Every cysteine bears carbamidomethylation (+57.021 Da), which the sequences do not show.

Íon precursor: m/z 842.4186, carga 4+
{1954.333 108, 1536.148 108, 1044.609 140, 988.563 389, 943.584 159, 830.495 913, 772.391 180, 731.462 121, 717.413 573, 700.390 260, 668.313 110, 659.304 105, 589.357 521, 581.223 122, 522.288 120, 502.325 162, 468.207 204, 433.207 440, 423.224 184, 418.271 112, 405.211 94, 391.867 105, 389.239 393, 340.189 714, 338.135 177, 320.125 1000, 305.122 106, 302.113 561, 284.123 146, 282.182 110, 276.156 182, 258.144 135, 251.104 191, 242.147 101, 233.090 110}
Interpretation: YSSIPEIPSPADLSQM(ox)DSSEATTLLQSLLEK [fairly high, 90%]
Formula: C145H236N34O55S; Bonds covered: 9 of 30; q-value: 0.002; From protein: BCAS2 protein (SMACR_03234, A0A8S8ZWN6); Location: 90-120; Species: Sordaria macrospora; Precursor neutral mass: 3365.645 Da
Explained peaks: 320.125 [b3-18], 830.495 [y7], 340.189 [internal-IPE], 717.413 [y6], 589.357 [y5], 433.207 [b4-18], 389.239 [y3], 700.390 [y6-17], 468.207 [internal-PSPAD], 251.104 [b2], 276.156 [y2], 772.391 [b7-18], 338.135 [b3], 502.325 [y4], 943.584 [y8], 284.123 [internal-PAD], 258.144 [y2-18], 233.090 [b2-18], 659.304 [b6-18]

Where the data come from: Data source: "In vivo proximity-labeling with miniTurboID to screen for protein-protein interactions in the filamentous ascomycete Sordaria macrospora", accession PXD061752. The sample was taken from Sordaria macrospora. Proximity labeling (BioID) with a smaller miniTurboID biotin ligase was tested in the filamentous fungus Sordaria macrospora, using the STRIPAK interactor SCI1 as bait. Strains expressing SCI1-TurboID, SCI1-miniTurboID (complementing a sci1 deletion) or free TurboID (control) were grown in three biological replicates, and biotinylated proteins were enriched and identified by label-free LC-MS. Sample details: material: mycelium, biotin affinity-enriched proteins; medium: Biomalt maize medium. Enzyme: trypsin. Spectra were acquired on Q Exactive HF. Note that fragments of known charge are reported as if singly charged.